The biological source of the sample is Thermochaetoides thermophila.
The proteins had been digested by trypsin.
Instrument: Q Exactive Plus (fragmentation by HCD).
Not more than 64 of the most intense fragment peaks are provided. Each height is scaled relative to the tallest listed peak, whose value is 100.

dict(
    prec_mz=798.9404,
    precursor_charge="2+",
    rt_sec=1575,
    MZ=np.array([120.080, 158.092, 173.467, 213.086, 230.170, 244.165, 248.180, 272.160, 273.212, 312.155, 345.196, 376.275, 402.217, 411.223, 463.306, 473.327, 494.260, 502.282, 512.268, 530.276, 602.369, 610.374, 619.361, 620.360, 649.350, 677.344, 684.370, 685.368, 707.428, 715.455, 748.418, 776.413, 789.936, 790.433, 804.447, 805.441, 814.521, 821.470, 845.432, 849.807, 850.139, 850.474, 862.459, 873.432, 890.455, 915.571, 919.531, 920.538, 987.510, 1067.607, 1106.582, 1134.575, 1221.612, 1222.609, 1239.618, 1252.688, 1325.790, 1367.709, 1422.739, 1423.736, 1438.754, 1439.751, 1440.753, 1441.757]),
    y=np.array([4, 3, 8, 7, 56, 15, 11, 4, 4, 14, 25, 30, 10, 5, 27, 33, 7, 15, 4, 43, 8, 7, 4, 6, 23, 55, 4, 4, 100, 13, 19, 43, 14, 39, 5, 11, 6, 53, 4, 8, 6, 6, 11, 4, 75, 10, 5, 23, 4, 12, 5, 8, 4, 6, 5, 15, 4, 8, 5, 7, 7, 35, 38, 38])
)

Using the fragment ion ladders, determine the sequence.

A neutral mass of 1595.866 Da follows from the precursor at m/z 798.9404 with charge 2+.

y ladder, starting at 19.018 for water plus a proton, read from the C-terminus:
y1 376.275: +357.257 = K(+229.16)
y2 463.306: +87.031 = S
y3 610.374: +147.068 = F
y4 707.428: +97.054 = P
y5 821.470: +114.042 = N
y6 920.538: +99.068 = V
y7 1067.607: +147.069 = F
y9 1252.688: +185.081 = perhaps A + N, or G + Q (order unknown)
Taking the last y ion from MH+ leaves 344.19 = D with the terminal +229.16

b ladder, read from the N-terminal end, beginning with a proton (1.007):
b1 345.196: +344.189 = D with the terminal +229.16
b2 402.217: +57.021 = G
b3 530.276: +128.059 = Q
b4 677.344: +147.068 = F
b5 776.413: +99.069 = V
b6 890.455: +114.042 = N
b7 987.510: +97.055 = P
b8 1134.575: +147.065 = F
b9 1221.612: +87.037 = S
Gap between the last b ion and the whole peptide (MH+, less water): 357.25 = K(+229.16)

Result: [TMT6plex]-DGQFVNPFSK[TMT6plex], 1595.871 Da (calculated).

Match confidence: 99%
Marked peaks: 120.080 -> F immonium; 230.170 -> intact tag; 345.196 -> b1; 376.275 -> y1; 402.217 -> b2; 463.306 -> y2; 502.282 -> a3; 512.268 -> b3-H2O; 530.276 -> b3; 610.374 -> y3; 649.350 -> a4; 677.344 -> b4; 707.428 -> y4; 748.418 -> a5; 776.413 -> b5; 789.936 -> p-H2O 2+; 790.433 -> p-NH3 2+; 804.447 -> y5-NH3; 821.470 -> y5; 862.459 -> a6; 873.432 -> b6-NH3; 890.455 -> b6; 920.538 -> y6; 987.510 -> b7; 1067.607 -> y7; 1106.582 -> a8; 1134.575 -> b8; 1221.612 -> b9; 1222.609 -> b9 13C; 1252.688 -> y9